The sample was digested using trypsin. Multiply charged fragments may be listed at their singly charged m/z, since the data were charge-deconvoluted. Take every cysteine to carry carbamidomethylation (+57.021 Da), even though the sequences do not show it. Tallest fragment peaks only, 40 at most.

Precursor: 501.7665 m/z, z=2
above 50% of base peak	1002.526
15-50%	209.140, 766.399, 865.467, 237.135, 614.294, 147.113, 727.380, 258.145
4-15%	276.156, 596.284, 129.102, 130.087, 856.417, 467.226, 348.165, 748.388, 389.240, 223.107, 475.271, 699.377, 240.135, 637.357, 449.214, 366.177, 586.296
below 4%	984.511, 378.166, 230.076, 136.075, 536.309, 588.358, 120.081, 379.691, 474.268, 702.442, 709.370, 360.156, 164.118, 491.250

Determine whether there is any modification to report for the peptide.
No, nothing to report.

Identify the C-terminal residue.
K, lysine.

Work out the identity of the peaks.
y1 +K = 147.113; y2 +E = 276.156; y3 +L = 389.240; y4 +F = 536.309; y5 +T = 637.357; y6 +E = 766.399; y7 +V = 865.467; b2 +HV = 237.135; b3 +E = 366.177; b4 +T = 467.226; b5 +F = 614.294; b6 +L = 727.380; b7 +E = 856.417; y1-H2O = 129.102; y1-NH3 = 130.087; y2-H2O = 258.145; y6-H2O = 748.388; b3-H2O = 348.165; b4-H2O = 449.214; b5-H2O = 596.284; b6-H2O = 709.370; a2 = 209.140; a5 = 586.296; prec = 1002.526; internal ETF-H2O = 360.156; internal ETF = 378.166; internal ETFL = 491.250; immonium F = 120.081

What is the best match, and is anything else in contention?
HVETFLEK (0.99)

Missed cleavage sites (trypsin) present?
None.